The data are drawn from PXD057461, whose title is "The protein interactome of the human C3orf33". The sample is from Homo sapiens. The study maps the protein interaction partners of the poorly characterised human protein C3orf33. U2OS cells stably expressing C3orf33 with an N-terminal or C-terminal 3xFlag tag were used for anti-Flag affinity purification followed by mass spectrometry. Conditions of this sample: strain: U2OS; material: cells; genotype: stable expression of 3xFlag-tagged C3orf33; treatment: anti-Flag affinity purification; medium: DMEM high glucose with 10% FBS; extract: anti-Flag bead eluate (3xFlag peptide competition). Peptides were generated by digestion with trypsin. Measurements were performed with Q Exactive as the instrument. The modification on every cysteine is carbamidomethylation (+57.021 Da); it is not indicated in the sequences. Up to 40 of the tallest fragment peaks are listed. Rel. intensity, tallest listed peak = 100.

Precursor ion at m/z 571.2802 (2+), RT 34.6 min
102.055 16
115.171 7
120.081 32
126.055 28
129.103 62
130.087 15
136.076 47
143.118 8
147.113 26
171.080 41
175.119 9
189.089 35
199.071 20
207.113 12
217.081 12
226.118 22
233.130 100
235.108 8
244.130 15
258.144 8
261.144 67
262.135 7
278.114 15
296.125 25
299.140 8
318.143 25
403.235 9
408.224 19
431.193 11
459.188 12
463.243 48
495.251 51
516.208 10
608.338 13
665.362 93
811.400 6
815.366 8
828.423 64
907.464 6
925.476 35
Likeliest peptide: ESPYGLSFNK (prob. 99%)
Modified residues: none
Formula: C52H76N12O17
Theoretical neutral mass: 1140.5451 Da
Protein match: Tight junction protein 1 (TJP1, Q07157)
Taxon: Homo sapiens
Residues whose order the peaks leave open: E1-S2, F8-N9
Matched peaks: 102.055 -> a1 | 120.081 -> F immonium | 129.103 -> y1-H2O | 130.087 -> y1-NH3 | 136.076 -> Y immonium | 147.113 -> y1 | 189.089 -> a2 | 199.071 -> b2-H2O | 207.113 -> int(SF-CO) | 217.081 -> b2 | 235.108 -> int(SF) | 244.130 -> y2-NH3 | 258.144 -> int(GLS) | 296.125 -> b3-H2O | 318.143 -> int(PYG) | 408.224 -> y3 | 459.188 -> b4-H2O | 463.243 -> y8²⁺ | 495.251 -> y4 | 516.208 -> b5-H2O | 608.338 -> y5 | 665.362 -> y6 | 811.400 -> y7-NH3 | 828.423 -> y7 | 907.464 -> y8-H2O | 925.476 -> y8